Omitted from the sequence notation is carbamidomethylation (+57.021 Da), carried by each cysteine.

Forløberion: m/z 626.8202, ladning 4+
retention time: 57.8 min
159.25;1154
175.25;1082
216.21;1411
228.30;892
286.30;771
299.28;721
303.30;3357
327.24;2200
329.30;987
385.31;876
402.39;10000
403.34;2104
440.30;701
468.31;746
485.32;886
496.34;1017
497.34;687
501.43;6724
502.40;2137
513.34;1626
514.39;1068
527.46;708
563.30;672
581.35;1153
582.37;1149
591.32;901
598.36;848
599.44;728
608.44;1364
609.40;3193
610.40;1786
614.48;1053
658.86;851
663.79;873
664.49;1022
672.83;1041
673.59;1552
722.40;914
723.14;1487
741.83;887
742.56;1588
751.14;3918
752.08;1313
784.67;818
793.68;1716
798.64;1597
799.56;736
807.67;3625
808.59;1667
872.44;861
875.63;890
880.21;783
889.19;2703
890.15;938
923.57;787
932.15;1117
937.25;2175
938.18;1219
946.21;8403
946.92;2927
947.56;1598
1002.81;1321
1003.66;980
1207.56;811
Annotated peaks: 175.25 [y1] | 303.30 [y3] | 402.39 [y4] | 501.43 [y5] | 614.48 [y6] | 872.44 [b7] | 1207.56 [b10] | 672.83 [b11^2] | 722.40 [b12^2] | 751.14 [b13^2] | 807.67 [b14^2] | 889.19 [b15^2] | 946.21 [b16^2] | 1002.81 [b17^2] | 228.30 [y2-18] | 286.30 [y3-17] | 385.31 [y4-17] | 513.34 [b4-17] | 798.64 [b14-18^2] | 880.21 [b15-18^2] | 937.25 [b16-18^2] | 403.34 [y4 iso1] | 502.40 [y5 iso1]
Call: EEDRLNDTFSHVGLYNIVVGAR
How sure: high, 99%
Modifications: none
Molecular formula: C109H170N32O36
Calculated mass: 2503.2455 Da
Precursor error: +2.5 ppm
Intensity explained: 55%
Backbone bonds with an ion: 12 of 21
Observed mass: 2503.252 Da
Residues the ladder does not order: E1-D7, T8-S10, G20-A21

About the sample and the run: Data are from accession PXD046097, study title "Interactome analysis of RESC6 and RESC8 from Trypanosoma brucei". The material is from Trypanosoma brucei. Sample conditions: strain: procyclic form 29-13; material: mitochondrial extract; extract: streptavidin pulldown of biotinylated proteins; genotype: RESC6-TurboID, RESC14 RNAi. Digestion of the proteins employed trypsin. The instrument in this experiment was Orbitrap Fusion Lumos; ions were fragmented by HCD. The fragment scans are low resolution (about ±0.5 m/z).